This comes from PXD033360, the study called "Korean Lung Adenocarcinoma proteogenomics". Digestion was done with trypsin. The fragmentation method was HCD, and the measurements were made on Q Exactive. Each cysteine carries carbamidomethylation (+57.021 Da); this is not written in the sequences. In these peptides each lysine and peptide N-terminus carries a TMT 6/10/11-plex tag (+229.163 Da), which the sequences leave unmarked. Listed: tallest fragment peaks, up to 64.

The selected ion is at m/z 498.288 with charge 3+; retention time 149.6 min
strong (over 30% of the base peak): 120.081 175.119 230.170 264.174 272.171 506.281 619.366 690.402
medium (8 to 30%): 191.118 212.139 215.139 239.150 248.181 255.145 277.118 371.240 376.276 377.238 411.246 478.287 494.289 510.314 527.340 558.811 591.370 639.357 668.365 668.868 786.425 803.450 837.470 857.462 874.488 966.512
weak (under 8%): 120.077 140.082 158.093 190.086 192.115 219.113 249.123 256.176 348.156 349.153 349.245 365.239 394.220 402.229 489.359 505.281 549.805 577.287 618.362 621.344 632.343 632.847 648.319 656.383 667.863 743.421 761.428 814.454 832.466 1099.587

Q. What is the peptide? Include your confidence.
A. FEIAFEVRPR
Conf.: 0.99

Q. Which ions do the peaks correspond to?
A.
120.081 → imm(F)
158.093 → y1-NH3
175.119 → y1
191.118 → internal-AF-CO
219.113 → internal-AF
230.170 → cleaved tag
249.123 → internal-FE-CO
255.145 → y2-NH3
256.176 → internal-VR
264.174 → y4^2+
272.171 → y2
277.118 → internal-FE
348.156 → internal-AFE
349.245 → a1
377.238 → b1
402.229 → y6^2+
411.246 → y3-NH3
478.287 → a2
494.289 → y8^2+
506.281 → b2
510.314 → y4-NH3
527.340 → y4
549.805 → y9-H2O^2+
558.811 → y9^2+
591.370 → a3
619.366 → b3
639.357 → y5-NH3
656.383 → y5
690.402 → b4
786.425 → y6-NH3
803.450 → y6
837.470 → b5
857.462 → y7-NH3
874.488 → y7
966.512 → b6
1099.587 → y9-NH3